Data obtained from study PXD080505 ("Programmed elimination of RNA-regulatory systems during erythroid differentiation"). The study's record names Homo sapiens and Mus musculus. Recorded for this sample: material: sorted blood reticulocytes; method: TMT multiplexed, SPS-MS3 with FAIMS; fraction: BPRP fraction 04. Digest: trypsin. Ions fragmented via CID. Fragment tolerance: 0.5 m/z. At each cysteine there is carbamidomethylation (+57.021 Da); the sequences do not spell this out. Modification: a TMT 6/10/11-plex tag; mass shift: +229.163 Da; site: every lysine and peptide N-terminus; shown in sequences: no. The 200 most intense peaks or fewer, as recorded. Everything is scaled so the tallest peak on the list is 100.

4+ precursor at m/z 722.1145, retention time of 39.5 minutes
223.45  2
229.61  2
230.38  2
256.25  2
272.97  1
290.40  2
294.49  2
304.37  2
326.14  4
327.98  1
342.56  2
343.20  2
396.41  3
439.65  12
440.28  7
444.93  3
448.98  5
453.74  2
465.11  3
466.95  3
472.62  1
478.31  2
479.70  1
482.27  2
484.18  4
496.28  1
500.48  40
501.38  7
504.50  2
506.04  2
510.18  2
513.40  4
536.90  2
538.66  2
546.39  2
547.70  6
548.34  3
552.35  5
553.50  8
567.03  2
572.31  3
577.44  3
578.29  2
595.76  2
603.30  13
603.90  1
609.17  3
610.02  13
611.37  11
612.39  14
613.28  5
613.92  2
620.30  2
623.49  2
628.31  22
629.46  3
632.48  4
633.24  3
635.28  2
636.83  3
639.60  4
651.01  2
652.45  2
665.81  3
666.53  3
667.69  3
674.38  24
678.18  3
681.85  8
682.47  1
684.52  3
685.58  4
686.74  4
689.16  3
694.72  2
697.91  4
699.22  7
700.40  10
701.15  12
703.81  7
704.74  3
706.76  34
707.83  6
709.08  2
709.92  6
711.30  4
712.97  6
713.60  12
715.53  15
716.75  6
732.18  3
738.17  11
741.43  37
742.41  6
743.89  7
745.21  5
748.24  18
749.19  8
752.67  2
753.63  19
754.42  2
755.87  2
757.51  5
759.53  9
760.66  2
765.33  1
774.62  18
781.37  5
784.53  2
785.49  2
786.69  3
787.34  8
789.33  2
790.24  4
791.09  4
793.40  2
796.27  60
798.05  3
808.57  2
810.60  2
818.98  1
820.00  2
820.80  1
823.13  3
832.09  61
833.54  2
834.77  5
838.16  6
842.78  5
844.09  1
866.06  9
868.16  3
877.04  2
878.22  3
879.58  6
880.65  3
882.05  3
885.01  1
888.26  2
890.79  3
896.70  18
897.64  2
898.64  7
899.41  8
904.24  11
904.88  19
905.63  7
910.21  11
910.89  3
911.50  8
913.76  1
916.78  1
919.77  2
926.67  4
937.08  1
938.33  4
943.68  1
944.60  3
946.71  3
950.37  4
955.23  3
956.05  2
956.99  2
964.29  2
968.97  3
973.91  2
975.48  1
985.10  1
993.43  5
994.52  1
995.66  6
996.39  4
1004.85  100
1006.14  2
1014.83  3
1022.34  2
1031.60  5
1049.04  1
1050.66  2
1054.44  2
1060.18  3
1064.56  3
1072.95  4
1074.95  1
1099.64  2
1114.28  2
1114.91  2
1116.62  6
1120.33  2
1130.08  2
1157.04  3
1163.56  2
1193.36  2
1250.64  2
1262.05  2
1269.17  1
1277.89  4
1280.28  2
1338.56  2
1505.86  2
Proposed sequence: ENCDKLETVDETDHLQPLDR
Reliability: almost certain, 99%
Intensity explained: 48%
Bonds covered: 13 of 19
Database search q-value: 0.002
Protein: Zinc finger ZZ-type and EF-hand domain-containing protein 1 (Zzef1, Q5SSH7)
Annotated peaks: 439.65 y7++, 500.48 y4+, 501.38 y4+ isotope, 603.30 y10-H2O++, 610.02 b6++, 611.37 y5-NH3+, 612.39 y10++, 628.31 y5+, 629.46 y5+ isotope, 674.38 b7++, 713.60 y16+++, 741.43 y6+, 742.41 y6+ isotope, 748.24 b4+, 749.19 b4+ isotope, 753.63 b15+++, 774.62 b9++, 796.27 b16+++, 832.09 b10++, 866.06 b18+++, 896.70 b11++, 904.88 b19+++, 993.43 y8+, 994.52 y8+ isotope, 1004.85 b13++, 1338.56 y11+